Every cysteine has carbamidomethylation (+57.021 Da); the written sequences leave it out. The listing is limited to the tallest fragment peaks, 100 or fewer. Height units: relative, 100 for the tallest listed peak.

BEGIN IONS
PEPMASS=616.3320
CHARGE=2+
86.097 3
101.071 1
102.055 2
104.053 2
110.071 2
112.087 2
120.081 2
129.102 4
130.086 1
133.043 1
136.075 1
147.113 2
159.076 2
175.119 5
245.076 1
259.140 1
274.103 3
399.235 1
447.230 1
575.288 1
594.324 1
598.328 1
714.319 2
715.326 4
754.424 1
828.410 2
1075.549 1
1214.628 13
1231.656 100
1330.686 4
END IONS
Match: RLEAQVGMATR
Estimated probability: 90%
Calculated monoisotopic mass: 1230.6503 Da
Mass error: -0.7 ppm
Matched intensity: 72%
Bonds covered: 5 of 10
Source protein: Tumor necrosis factor receptor superfamily member 19L (RELT, Q969Z4)
Observed mass: 1230.649 Da
Peak labels: precursor (1231.656), y1 (175.119), immonium L/I (86.097), immonium E (102.055), immonium R-NH3 (112.087), immonium M (104.053), y10 (1075.549), immonium Q (101.071), y2-NH3 (259.140), b3 (399.235), b7 (754.424), b5 (598.328)

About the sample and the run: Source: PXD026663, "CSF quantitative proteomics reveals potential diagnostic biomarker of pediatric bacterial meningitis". Sample source (organism): Homo sapiens. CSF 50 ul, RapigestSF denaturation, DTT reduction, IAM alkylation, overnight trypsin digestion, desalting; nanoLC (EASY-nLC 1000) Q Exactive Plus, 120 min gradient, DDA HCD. Sample details: material: cerebrospinal fluid. Proteins were proteolysed with trypsin. These are deconvoluted peaks, so an ion of higher charge, the precursor included, can appear at its 1+ m/z.